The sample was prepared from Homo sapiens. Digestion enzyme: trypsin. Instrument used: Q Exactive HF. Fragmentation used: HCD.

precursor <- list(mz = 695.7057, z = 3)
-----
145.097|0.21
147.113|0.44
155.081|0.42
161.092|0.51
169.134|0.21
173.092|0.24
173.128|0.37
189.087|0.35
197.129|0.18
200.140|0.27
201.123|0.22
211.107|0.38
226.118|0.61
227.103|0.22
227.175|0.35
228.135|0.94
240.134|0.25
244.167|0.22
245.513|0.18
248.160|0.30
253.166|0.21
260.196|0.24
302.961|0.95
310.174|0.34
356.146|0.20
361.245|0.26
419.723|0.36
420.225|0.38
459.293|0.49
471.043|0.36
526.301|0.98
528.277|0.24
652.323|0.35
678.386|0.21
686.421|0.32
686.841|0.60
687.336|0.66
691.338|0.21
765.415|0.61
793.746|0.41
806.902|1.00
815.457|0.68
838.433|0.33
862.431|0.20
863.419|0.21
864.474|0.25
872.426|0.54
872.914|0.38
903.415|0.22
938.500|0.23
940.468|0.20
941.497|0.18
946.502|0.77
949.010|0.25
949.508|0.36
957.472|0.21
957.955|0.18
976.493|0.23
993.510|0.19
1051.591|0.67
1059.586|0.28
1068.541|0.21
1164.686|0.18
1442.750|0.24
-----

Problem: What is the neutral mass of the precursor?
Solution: The calculation (m/z − 1.00728) × 3 returns 2084.095 Da.

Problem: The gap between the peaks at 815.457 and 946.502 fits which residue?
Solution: With a residue mass of 131.040, methionine (M) matches the gap of 131.045.

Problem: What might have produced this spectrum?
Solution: TSPAAKSPSAQLMEQVAQLK 99%

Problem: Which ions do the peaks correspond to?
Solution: {"y8+": 946.502, "y7+": 815.457, "y14++": 765.415, "a2+": 161.092, "y4+": 459.293, "y1+": 147.113, "y18++ iso1": 949.508, "b2+": 189.087, "y6+": 686.421, "y9+": 1059.586, "int. PAA": 240.134, "y18++": 949.010, "y13+": 1442.750, "y2+": 260.196, "b14-H2O++": 691.338}

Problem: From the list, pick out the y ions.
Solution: y1, y2, y4, y6, y7, y8, y9, y13, y14 and y18.